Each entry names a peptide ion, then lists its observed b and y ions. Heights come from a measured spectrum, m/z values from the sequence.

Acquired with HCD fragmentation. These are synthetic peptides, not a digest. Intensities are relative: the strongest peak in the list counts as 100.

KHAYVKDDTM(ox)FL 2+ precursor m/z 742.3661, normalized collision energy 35
132.102(38%)[y1]  266.161(100%)[b2]  279.170(71%)[y2]
337.198(48%)[b3]  500.262(44%)[b4]  599.330(54%)[b5]
603.285(34%)[b10++]  678.319(39%)[y11++]  885.402(33%)[y7]
1218.571(52%)[y10]

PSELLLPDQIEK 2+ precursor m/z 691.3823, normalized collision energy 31
147.113(7%)[y1]  185.092(22%)[b2]  276.155(5%)[y2]
314.135(50%)[b3]  365.193(1%)[y6++]  389.239(4%)[y3]
421.735(1%)[y7++]  427.219(55%)[b4]  517.298(10%)[y4]
540.303(35%)[b5]  632.325(4%)[y5]  642.856(1%)[y11++]
653.387(15%)[b6]  729.378(100%)[y6]  842.462(50%)[y7]
865.467(1%)[b8]  955.546(31%)[y8]  993.525(2%)[b9]
1068.630(12%)[y9]  1106.609(1%)[b10]  1197.672(10%)[y10]
1235.652(1%)[b11]  1284.705(13%)[y11]

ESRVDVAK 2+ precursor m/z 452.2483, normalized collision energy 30
147.113(75%)[y1]  217.082(1%)[b2]  218.150(32%)[y2]
294.143(1%)[b5++]  317.218(29%)[y3]  373.183(4%)[b3]
387.727(22%)[y7++]  432.245(4%)[y4]  472.251(2%)[b4]
531.314(2%)[y5]  587.278(100%)[b5]  686.347(58%)[b6]
757.384(56%)[b7]

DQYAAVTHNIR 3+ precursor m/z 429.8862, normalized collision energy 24
175.119(4%)[y1]  244.093(53%)[b2]  270.156(7%)[y4++]
288.203(2%)[y2]  320.680(23%)[y5++]  370.214(28%)[y6++]
402.246(11%)[y3]  405.733(61%)[y7++]  407.156(4%)[b3]
441.251(96%)[y8++]  478.193(1%)[b4]  522.783(100%)[y9++]
539.305(22%)[y4]  549.230(1%)[b5]  640.353(50%)[y5]
739.421(16%)[y6]  810.458(20%)[y7]  881.495(4%)[y8]

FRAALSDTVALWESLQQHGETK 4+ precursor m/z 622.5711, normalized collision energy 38
147.113(63%)[y1]  248.160(42%)[y2]  304.177(8%)[b2]
323.687(8%)[b6++]  431.725(22%)[b8++]  434.225(31%)[y4]
446.251(23%)[b4]  514.262(28%)[y9++]  559.335(37%)[b5]
571.283(36%)[y5]  578.783(12%)[y10++]  646.367(27%)[b6]
671.823(24%)[y11++]  699.342(21%)[y6]  761.394(100%)[b7]
763.884(9%)[y13++]  827.401(22%)[y7]  862.442(77%)[b8]
940.485(17%)[y8]  961.510(19%)[b9]  1027.517(39%)[y9]
1027.526(39%)[b18++]  1032.547(34%)[b10]  1156.559(29%)[y10]